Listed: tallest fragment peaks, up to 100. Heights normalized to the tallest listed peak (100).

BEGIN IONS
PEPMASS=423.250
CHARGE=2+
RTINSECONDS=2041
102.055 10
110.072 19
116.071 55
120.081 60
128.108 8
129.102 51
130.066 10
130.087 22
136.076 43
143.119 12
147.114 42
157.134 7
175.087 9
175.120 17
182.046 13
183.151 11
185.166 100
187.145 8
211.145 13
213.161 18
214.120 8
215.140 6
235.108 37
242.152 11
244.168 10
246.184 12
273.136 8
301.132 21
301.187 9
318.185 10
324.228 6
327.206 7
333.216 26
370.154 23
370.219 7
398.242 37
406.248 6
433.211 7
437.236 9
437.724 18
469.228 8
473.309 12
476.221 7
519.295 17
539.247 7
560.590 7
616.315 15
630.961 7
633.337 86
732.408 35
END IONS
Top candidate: LVNWSVK, firm
PTMs: none
Chemical formula: C40H64N10O10
Bonds covered: 6 of 6
From protein: Valine--tRNA ligase, mitochondrial (VAS1, P07806)
Protein positions: 320-326
Organism: Saccharomyces cerevisiae
Order not fixed by the main ion series: none
Annotated peaks:
129.102: y_1-H2O
130.087: y_1-NH3
147.114: y_1
185.166: a_2
213.161: b_2
246.184: y_2
327.206: b_3
333.216: y_3
519.295: y_4
616.315: y_5-NH3
633.337: y_5
732.408: y_6

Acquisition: The sample was taken from Saccharomyces cerevisiae. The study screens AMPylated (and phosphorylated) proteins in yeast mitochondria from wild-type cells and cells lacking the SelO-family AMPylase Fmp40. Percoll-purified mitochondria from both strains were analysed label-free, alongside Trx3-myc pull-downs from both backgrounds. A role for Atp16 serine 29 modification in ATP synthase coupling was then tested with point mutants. Sample conditions: material: mitochondria; genotype: wild type; method: Orbitrap Exploris 480, DDA positive mode. Cleavage enzyme: trypsin. Fragmentation by HCD.